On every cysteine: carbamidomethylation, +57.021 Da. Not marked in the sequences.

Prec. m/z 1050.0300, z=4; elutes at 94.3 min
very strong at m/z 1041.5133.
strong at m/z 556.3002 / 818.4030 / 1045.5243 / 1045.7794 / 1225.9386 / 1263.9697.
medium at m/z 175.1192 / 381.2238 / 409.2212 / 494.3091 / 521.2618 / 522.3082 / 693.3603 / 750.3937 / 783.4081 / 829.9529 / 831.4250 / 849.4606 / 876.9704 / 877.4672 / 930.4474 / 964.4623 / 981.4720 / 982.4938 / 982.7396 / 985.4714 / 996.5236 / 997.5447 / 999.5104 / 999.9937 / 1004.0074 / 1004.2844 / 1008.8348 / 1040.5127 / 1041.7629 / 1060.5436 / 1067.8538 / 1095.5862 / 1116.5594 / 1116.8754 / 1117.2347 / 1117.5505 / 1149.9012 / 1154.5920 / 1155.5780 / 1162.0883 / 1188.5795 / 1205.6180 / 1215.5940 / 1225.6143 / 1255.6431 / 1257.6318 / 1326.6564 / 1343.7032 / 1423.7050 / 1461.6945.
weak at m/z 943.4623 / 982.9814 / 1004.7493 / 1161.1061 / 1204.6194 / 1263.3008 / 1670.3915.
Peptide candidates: {"LASHLNNVFVQQGHDQSSTLAQHSVELTLPNHHPFHR at M+1": "fairly high"}
Mods: none; Theoretical neutral mass: 4195.0849 Da; Backbone bonds with an ion: 16 of 36; Protein match: Exocyst complex component 1 (EXOC1, Q9NV70); Position in protein: 347-383; Measured neutral mass: 4196.091 Da (M+1 peak); Residues the ladder does not order: L1-H4, Q11-Q16, S18-Q22, H23-E26, P30-H32, P34-H36
Fragment matches:
- 1041.5133: y8
- 556.3002: y4
- 1045.7794: precursor-NH3^4+ M+1
- 1045.5243: precursor-NH3^4+
- 1225.9386: y32^3+ M+1
- 522.3082: b5
- 693.3603: y5
- 409.2212: b4
- 849.4606: b8
- 175.1192: y1
- 996.5236: b9
- 1154.5920: y9
- 1188.5795: b22^2+
- 1225.6143: y32^3+
- 750.3937: b7
- 521.2618: y8^2+
- 1095.5862: b10
- 1255.6431: y10
- 1116.5594: y29^3+
- 494.3091: a5
- 381.2238: a4
- 943.4623: b26^3+
- 1263.3008: y33^3+
- 1161.1061: y20^2+
- 1204.6194: y21^2+

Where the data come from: The material is from Homo sapiens. Sample details: run type: fraction series; strain: HEK293; material: cells; dose: 250 µg peptide; fraction: 06. The digest was prepared with trypsin. How were the ions fragmented? By HCD.